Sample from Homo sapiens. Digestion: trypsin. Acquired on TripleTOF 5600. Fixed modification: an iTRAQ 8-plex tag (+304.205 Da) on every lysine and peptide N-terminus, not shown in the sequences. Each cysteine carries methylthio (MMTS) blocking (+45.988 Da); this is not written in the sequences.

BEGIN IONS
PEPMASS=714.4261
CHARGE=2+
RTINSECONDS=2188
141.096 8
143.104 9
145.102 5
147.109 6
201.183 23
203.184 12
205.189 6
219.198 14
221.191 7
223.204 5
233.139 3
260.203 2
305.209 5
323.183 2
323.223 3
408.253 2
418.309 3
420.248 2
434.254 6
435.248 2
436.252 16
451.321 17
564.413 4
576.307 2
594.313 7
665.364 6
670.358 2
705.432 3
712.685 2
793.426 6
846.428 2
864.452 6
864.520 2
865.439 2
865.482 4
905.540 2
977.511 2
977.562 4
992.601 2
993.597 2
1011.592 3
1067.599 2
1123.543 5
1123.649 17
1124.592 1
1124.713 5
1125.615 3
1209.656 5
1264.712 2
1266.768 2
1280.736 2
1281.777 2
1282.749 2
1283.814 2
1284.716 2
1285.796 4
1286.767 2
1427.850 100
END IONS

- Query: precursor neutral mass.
  1426.838 Da; that is (m/z − 1.00728) times 2.

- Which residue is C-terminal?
  K, that is, lysine.

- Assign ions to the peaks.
  y1 = 451.321, y2 = 564.413, y7 = 992.601, b1 = 436.252, b3 = 594.313, b4 = 665.364, b5 = 793.426, b6 = 864.452, b3-H2O = 576.307, b6-H2O = 846.428, a1 = 408.253, prec-H2O++ = 705.432, prec = 1427.850

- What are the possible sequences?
  MSAAQALK
Assignment confidence: very high, 99%

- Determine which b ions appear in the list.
  b1, b3, b4, b5 and b6.

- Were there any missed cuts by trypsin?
  Zero.